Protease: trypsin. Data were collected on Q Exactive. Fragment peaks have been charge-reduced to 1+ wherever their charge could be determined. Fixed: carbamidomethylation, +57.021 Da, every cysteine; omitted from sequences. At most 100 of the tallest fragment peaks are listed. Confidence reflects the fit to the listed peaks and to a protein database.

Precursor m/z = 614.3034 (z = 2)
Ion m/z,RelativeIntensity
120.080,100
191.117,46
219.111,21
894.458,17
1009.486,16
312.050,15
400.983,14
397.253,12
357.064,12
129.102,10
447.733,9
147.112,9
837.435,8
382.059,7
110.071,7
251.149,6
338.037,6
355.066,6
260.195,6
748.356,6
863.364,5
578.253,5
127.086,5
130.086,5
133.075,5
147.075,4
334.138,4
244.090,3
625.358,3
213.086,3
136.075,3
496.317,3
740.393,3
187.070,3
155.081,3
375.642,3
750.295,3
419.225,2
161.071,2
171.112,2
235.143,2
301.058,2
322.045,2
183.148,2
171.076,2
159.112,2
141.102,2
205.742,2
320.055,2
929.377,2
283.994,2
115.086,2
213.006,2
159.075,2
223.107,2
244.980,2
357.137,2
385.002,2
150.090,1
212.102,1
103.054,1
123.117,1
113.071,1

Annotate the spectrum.
mz,ion
120.080,imm F
191.117,a2
219.111,b2
894.458,y8
1009.486,y9
397.253,y3
129.102,y1-H2O
447.733,y8++
147.112,y1
837.435,y7
110.071,imm H
251.149,int(HL)
260.195,y2
578.253,int(PDEVH)
127.086,int(GP-CO)
130.086,y1-NH3
334.138,b3
244.090,int(ADG)
625.358,y5
213.086,int(PD)
496.317,y4
740.393,y6
187.070,int(AD)
155.081,int(GP)
419.225,y7++
159.075,int(AD-CO)

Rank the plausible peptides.
FADGPDEVHLK
Posterior probability: 99%
Alternative assignments: none in contention

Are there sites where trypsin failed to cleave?
None were missed.

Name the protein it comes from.
Acyl-CoA dehydrogenase (DASC09_033330, A0AAV5QMK2, Saccharomycopsis crataegensis), residues 416 to 426.

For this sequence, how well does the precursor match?
The calculated m/z is 614.3039, so the error is -0.7 ppm.